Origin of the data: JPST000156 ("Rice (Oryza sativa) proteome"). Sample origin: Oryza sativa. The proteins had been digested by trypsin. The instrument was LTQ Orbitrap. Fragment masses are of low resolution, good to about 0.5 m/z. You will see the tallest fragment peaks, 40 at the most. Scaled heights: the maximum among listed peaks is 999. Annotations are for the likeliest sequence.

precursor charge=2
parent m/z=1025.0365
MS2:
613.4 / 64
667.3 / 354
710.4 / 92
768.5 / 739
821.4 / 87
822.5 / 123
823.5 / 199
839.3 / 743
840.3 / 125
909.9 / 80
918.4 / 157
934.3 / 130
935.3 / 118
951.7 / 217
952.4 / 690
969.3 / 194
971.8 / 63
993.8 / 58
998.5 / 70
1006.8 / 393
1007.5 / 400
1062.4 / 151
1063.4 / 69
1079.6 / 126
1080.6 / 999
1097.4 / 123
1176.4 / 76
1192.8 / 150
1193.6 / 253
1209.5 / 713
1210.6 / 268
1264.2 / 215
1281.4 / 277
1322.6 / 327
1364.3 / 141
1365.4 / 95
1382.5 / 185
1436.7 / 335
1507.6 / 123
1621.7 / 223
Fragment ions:
667.3	y6
768.5	y7
839.3	y8
952.4	y9
1080.6	y11
1209.5	y12
1322.6	y13
1436.7	y14
1507.6	y15
1621.7	y16
918.4	y18 2+
613.4	b6
969.3	b9
1097.4	b11
1281.4	b13
1382.5	b14
821.4	y8-H2O
934.3	y9-H2O
1062.4	y11-H2O
823.5	b8-NH3
1079.6	b11-H2O
1193.6	b12-NH3
998.5	a10
Leading candidate: VNLTNANLEGALATGNTTFK
Probability correct: 99%
Modifications: none
Formula: C88H145N25O31
Error: +2.3 ppm
Backbone bonds with an ion: 11 of 19
Measured neutral mass: 2048.058 Da